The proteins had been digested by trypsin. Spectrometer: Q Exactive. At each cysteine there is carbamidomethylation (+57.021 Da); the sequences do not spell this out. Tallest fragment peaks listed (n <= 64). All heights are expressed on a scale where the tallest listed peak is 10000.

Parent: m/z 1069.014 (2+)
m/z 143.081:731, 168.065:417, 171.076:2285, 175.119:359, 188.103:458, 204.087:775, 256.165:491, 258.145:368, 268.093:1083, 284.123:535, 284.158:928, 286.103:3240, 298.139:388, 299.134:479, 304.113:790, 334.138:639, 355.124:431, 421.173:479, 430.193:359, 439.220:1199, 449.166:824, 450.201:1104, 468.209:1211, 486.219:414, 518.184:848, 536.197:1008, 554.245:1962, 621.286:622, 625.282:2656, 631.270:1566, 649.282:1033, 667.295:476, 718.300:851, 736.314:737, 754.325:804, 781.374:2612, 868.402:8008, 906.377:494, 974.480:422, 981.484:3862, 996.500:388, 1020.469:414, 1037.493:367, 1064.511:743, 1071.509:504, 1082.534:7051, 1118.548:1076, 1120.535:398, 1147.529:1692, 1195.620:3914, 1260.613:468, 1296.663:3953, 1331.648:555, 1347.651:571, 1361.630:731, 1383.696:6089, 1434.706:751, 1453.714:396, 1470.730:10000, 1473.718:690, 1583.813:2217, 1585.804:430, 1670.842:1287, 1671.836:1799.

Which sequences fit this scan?
DSTYSLSSTLTLSK[+27.9949]ADYEK (90%)

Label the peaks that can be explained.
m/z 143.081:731 unassigned, 168.065:417 unassigned, 171.076:2285 unassigned, 175.119:359 unassigned, 188.103:458 unassigned, 204.087:775 unassigned, 256.165:491 unassigned, 258.145:368 y2-H2O, 268.093:1083 unassigned, 284.123:535 unassigned, 284.158:928 unassigned, 286.103:3240 b3-H2O, 298.139:388 unassigned, 299.134:479 unassigned, 304.113:790 b3, 334.138:639 unassigned, 355.124:431 unassigned, 421.173:479 unassigned, 430.193:359 SK[+27.9949]AD internal, 439.220:1199 y3, 449.166:824 b4-H2O, 450.201:1104 unassigned, 468.209:1211 unassigned, 486.219:414 unassigned, 518.184:848 unassigned, 536.197:1008 b5-H2O, 554.245:1962 y4, 621.286:622 unassigned, 625.282:2656 y5, 631.270:1566 unassigned, 649.282:1033 b6-H2O, 667.295:476 b6, 718.300:851 unassigned, 736.314:737 b7-H2O, 754.325:804 b7, 781.374:2612 y6, 868.402:8008 y7, 906.377:494 unassigned, 974.480:422 unassigned, 981.484:3862 y8, 996.500:388 unassigned, 1020.469:414 unassigned, 1037.493:367 unassigned, 1064.511:743 unassigned, 1071.509:504 unassigned, 1082.534:7051 y9, 1118.548:1076 unassigned, 1120.535:398 unassigned, 1147.529:1692 unassigned, 1195.620:3914 y10, 1260.613:468 unassigned, 1296.663:3953 y11, 1331.648:555 unassigned, 1347.651:571 unassigned, 1361.630:731 unassigned, 1383.696:6089 y12, 1434.706:751 unassigned, 1453.714:396 y13-NH3, 1470.730:10000 y13, 1473.718:690 unassigned, 1583.813:2217 y14, 1585.804:430 unassigned, 1670.842:1287 y15, 1671.836:1799 y15 isotope.

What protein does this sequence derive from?
Immunoglobulin kappa constant (IGKC, P01834), residues 63 to 81 (not unique: other genes encoding it, 1).

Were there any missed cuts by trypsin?
Missed sites: 0.

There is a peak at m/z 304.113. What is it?
At m/z 304.113 the ion is b3, which denotes the first 3 residues (DST), charge 1+.

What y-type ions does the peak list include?
y3, y4, y5, y6, y7, y8, y9, y10, y11, y12, y13, y14 and y15.